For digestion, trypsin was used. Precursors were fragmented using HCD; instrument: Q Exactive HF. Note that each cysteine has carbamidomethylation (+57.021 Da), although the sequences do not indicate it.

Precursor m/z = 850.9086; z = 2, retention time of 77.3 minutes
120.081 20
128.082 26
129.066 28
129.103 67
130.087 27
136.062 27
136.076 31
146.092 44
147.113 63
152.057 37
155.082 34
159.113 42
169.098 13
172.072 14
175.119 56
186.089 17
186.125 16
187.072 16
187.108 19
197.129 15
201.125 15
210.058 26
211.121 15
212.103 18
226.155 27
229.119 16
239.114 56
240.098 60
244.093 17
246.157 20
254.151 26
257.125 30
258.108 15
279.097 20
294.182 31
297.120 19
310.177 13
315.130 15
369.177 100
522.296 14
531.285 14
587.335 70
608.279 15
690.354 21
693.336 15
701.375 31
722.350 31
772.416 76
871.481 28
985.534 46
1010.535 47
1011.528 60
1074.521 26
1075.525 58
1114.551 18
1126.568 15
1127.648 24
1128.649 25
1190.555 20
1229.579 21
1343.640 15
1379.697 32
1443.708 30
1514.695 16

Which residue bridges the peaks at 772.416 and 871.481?
The residue mass of valine (V) is 99.068, which matches the gap of 99.065.

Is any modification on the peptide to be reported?
No modification to report.

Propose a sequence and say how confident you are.
SVGGGNDENVANPMLAR
Posterior probability: 0.99

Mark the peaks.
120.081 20 ?
128.082 26 ?
129.066 28 ?
129.103 67 ?
130.087 27 ?
136.062 27 ?
136.076 31 ?
146.092 44 ?
147.113 63 ?
152.057 37 ?
155.082 34 ?
159.113 42 a2
169.098 13 b2-H2O
172.072 14 int. GGG
175.119 56 y1
186.089 17 ?
186.125 16 ?
187.072 16 ?
187.108 19 b2
197.129 15 ?
201.125 15 ?
210.058 26 ?
211.121 15 ?
212.103 18 ?
226.155 27 ?
229.119 16 ?
239.114 56 ?
240.098 60 ?
244.093 17 ?
246.157 20 y2
254.151 26 ?
257.125 30 ?
258.108 15 ?
279.097 20 ?
294.182 31 ?
297.120 19 ?
310.177 13 ?
315.130 15 ?
369.177 100 ?
522.296 14 ?
531.285 14 ?
587.335 70 y5
608.279 15 ?
690.354 21 ?
693.336 15 ?
701.375 31 y6
722.350 31 ?
772.416 76 y7
871.481 28 y8
985.534 46 y9
1010.535 47 ?
1011.528 60 ?
1074.521 26 ?
1075.525 58 ?
1114.551 18 ?
1126.568 15 ?
1127.648 24 ?
1128.649 25 ?
1190.555 20 ?
1229.579 21 ?
1343.640 15 y12
1379.697 32 ?
1443.708 30 ?
1514.695 16 y15

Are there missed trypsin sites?
No.

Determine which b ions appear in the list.
b2.

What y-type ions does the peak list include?
y1, y2, y5, y6, y7, y8, y9, y12 and y15.